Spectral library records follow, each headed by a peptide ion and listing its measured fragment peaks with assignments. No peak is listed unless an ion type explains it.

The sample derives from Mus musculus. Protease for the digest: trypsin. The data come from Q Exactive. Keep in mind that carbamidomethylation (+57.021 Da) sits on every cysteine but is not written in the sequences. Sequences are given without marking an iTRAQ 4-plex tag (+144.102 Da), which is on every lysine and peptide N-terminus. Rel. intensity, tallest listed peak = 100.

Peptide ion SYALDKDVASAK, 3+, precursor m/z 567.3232
    136.076/20 (Imm-Y)
    145.108/62 (tag ion)
    232.141/22 (b1)
    291.214/100 (y1)
    362.252/20 (y2)
    449.284/33 (y3)
    466.243/29 (b3)
    503.811/76 (y7++)
    520.321/42 (y4)
    541.292/71 (b7++)
    561.321/18 (y8++)
    617.865/22 (y9++)
    619.389/32 (y5)
    653.384/25 (y10++)
    694.355/23 (b5)
    734.417/24 (y6)
    734.917/27 (y11++)
Certainty: confident, 99%

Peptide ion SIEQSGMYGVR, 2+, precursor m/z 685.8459
    136.076/20 (Imm-Y)
    145.108/58 (tag ion)
    158.092/23 (y1-NH3)
    175.119/100 (y1)
    204.145/28 (a1)
    232.141/70 (b1)
    314.182/13 (y3-NH3)
    317.229/14 (a2)
    345.224/24 (b2)
    474.269/29 (b3)
    477.246/17 (y4-NH3)
    494.271/12 (y4)
    602.327/13 (b4)
    682.334/19 (y6)
    728.368/10 (b6-H2O)
    746.380/19 (b6)
    769.368/41 (y7)
    880.398/19 (y8-NH3)
    897.425/59 (y8)
    1008.456/11 (y9-H2O)
    1026.468/59 (y9)
    1139.553/42 (y10)
Certainty: confident, 99%

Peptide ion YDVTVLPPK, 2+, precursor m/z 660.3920
    136.076/2 (Imm-Y)
    145.109/14 (tag ion)
    183.149/3 (int(LP-CO))
    201.123/4 (int(VT))
    211.144/2 (int(LP))
    280.178/3 (a1)
    291.215/52 (y1)
    298.139/3 (int(DVT-H2O))
    308.172/9 (b1)
    316.149/2 (int(DVT))
    388.267/58 (y2)
    423.199/54 (b2)
    467.310/6 (y3-H2O)
    485.320/100 (y3)
    494.273/7 (a3)
    522.268/25 (b3)
    598.405/10 (y4)
    605.305/45 (b4-H2O)
    623.316/20 (b4)
    694.392/2 (a5)
    704.374/19 (b5-H2O)
    722.385/11 (b5)
    798.523/2 (y6)
    835.472/4 (b6)
Certainty: confident, 99%